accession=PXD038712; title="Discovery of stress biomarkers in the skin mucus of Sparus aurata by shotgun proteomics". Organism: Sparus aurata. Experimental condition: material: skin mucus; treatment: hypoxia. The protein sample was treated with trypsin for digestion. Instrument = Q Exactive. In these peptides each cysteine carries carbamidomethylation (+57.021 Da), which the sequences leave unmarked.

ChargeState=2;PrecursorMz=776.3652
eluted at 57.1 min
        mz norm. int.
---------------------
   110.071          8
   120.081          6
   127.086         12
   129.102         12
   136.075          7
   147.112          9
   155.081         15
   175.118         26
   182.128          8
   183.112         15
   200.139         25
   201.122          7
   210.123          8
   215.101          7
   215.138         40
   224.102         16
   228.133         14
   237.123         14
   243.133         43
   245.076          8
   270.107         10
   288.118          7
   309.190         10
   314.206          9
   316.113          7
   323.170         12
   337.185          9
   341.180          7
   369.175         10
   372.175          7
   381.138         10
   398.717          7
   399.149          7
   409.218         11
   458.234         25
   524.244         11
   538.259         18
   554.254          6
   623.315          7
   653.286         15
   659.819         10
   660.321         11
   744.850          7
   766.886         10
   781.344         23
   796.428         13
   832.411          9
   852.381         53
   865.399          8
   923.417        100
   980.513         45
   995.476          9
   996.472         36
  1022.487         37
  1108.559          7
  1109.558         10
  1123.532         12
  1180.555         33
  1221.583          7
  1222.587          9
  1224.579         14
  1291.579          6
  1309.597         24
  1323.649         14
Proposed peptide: LEEGTVAAQDEFSR, very high
Chemical formula: C65H102N18O26
Error: -3.5 ppm
Matched intensity: 50%
Bond coverage: 11 of 13
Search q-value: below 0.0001
Organism: Sparus aurata
Measured neutral mass: 1550.716 Da
Ion assignments:
175.118 y1
409.218 y3
538.259 y4
653.286 y5
781.344 y6
852.381 y7
923.417 y8
1022.487 y9
1123.532 y10
1180.555 y11
1309.597 y12
243.133 b2
372.175 b3
1291.579 y12-H2O
215.138 a2
183.112 int TV-H2O
201.122 int TV
245.076 int DE
270.107 int EGT-H2O
288.118 int EGT
316.113 int EEG
120.081 Imm-F